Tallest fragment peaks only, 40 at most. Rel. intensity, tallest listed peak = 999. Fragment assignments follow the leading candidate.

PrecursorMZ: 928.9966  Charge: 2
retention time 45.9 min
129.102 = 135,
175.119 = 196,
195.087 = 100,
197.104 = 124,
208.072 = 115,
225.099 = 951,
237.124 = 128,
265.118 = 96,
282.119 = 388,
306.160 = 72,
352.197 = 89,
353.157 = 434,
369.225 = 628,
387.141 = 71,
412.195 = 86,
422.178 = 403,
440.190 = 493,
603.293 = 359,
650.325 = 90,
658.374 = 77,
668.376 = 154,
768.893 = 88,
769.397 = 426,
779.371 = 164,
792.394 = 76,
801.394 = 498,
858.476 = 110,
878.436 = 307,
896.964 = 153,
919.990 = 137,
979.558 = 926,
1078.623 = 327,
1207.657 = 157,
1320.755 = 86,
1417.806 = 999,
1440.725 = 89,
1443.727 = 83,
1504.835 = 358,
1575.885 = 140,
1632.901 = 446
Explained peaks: 175.119: y1 +R, 369.225: y3 +PP, 668.376: y6 +AVE, 979.558: y9 +PTI, 1078.623: y10 +V, 1207.657: y11 +E, 1320.755: y12 +L, 1417.806: y13 +P, 1504.835: y14 +S, 1575.885: y15 +A, 1632.901: y16 +G, 225.099: b2 +SH, 282.119: b3 +G, 353.157: b4 +A, 440.190: b5 +S, 650.325: b7 +PL, 779.371: b8 +E, 878.436: b9 +V, 352.197: y3-NH3, 422.178: b5-H2O, 197.104: a2, 412.195: a5, 919.990: p-H2O(2+), 195.087: int. HG
Candidate sequences: {"SHGASPLEVPTIAVEPPR": "99%"}
Elemental formula: C82H133N23O26; Monoisotopic mass: 1855.9792 Da; Error: -0.3 ppm; Protein match: Uroporphyrin-III C-methyltransferase (hemD, Q0RS15); Taxon: Frankia alni; Measured neutral mass: 1855.979 Da

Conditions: Biological source: Frankia alni ACN14a. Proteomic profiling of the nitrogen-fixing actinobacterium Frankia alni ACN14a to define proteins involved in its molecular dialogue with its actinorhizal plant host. Sample details: strain: ACN14a. Digestion enzyme: trypsin. The mass spectrometer used for acquisition was Q Exactive.